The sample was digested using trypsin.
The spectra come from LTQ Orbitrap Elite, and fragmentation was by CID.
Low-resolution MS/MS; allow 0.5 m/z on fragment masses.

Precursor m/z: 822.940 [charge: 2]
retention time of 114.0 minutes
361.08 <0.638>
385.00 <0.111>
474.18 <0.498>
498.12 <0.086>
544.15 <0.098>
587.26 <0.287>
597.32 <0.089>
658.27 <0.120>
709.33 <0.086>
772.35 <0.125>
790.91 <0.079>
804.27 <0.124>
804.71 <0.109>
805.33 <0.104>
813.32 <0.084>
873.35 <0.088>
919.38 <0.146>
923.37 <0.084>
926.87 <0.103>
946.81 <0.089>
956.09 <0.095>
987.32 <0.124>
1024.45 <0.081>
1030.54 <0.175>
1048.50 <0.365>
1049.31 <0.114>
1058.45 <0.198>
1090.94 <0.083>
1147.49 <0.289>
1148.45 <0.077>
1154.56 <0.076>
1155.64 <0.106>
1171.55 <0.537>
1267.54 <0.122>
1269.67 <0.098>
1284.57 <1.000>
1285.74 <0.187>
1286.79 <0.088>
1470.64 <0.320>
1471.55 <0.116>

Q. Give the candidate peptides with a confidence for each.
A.
1. GVIDLVEM[+15.9949]NALIWR (99%)

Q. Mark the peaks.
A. b12 = 1284.57 | y2 = 361.08 | b11 = 1171.55 | y3 = 474.18 | y8 = 1048.50 | b13 = 1470.64 | y9 = 1147.49 | y4 = 587.26 | b10 = 1058.45 | b12 M+1 = 1285.74 | y7 = 919.38 | y6 = 772.35 | b9 = 987.32 | b12-17 = 1267.54 | y5 = 658.27 | b13 M+1 = 1471.55 | y8 M+1 = 1049.31 | b4 = 385.00 | b6 = 597.32 | b8 = 873.35 | b5 = 498.12 | y9 M+1 = 1148.45 | b11-17 = 1154.56

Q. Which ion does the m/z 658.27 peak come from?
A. That peak, m/z 658.27, is y5: the last 5 residues (ALIWR), charge 1+.

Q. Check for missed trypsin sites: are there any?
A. Missed cleavages: none.